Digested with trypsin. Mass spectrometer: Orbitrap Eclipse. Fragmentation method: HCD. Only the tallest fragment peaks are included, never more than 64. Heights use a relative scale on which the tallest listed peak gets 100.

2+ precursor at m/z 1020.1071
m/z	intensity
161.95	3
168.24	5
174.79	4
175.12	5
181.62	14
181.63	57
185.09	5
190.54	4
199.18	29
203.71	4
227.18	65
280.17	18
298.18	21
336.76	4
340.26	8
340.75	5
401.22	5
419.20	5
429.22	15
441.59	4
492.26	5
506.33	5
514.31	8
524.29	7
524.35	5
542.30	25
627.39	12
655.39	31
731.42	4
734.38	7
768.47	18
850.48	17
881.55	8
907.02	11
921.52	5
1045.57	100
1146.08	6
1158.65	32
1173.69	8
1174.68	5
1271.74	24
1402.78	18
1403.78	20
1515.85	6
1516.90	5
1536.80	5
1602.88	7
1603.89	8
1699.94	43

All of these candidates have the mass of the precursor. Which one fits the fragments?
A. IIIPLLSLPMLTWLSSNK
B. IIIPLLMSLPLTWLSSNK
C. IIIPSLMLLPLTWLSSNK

Best fit: C
Totals of matched b and y ions: 7 for A, 10 for B and 15 for C.

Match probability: 99%
Fragment matches:
* 1045.57 = y9
* 227.18 = b2
* 1699.94 = y15
* 1158.65 = y10
* 655.39 = PSLMLL internal
* 199.18 = a2
* 542.30 = PSLML internal
* 1271.74 = y11
* 298.18 = IPS internal
* 1403.78 = y12 isotope
* 768.47 = b7
* 1402.78 = y12
* 280.17 = IPS-H2O internal
* 850.48 = y15++
* 429.22 = PSLM internal
* 907.02 = y16++
* 1603.89 = y14 isotope
* 340.26 = b3
* 881.55 = b8
* 1602.88 = y14
* 734.38 = y6
* 1515.85 = y13
* 185.09 = PS internal
* 506.33 = b5-H2O
* 524.35 = b5